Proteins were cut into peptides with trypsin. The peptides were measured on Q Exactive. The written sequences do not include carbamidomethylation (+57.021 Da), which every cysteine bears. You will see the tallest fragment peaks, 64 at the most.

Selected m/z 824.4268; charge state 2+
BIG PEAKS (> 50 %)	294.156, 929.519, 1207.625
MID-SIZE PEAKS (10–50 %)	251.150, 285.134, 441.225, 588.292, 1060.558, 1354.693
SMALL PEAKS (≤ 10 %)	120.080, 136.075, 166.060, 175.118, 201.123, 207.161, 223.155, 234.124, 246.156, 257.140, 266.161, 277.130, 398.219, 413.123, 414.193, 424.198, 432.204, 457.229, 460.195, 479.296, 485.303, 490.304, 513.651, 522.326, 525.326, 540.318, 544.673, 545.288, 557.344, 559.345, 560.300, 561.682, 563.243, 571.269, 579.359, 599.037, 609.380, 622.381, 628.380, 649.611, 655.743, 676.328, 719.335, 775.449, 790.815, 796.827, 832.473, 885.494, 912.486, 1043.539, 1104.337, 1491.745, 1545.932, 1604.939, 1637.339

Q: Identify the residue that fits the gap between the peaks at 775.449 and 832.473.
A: The gap is 57.024, which matches glycine (G), residue mass 57.021.

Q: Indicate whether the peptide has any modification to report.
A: Yes, it bears carbamylation on the N-terminus.

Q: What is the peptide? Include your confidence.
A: [Carbamyl]-LHFFMPGFAPLTAR (prob. 90%)

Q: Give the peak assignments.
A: imm(F) = 120.080, y(1) = 175.118, y(2) = 246.156, int(HF-CO) = 257.140, a(2) = 266.161, int(HF) = 285.134, b(2) = 294.156, int(HFF) = 432.204, b(3) = 441.225, y(5)-NH3 = 540.318, y(5) = 557.344, a(4) = 560.300, int(HFFM) = 563.243, b(4) = 588.292, y(6) = 628.380, b(5) = 719.335, y(7) = 775.449, y(8) = 832.473, y(9)-NH3 = 912.486, y(9) = 929.519, y(10)-NH3 = 1043.539, y(10) = 1060.558, y(11) = 1207.625, y(12) = 1354.693, y(13) = 1491.745

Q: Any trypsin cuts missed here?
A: None present.

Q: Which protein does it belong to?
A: Tubulin beta-3 chain (Tubb3, Q4QRB4), residues 263 to 276 (other genes whose proteins hold it: 2).

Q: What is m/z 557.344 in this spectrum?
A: The peak at m/z 557.344 comes from y(5), that is, the last 5 residues (PLTAR), charge 1+.

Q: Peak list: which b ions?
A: b2, b3, b4 and b5.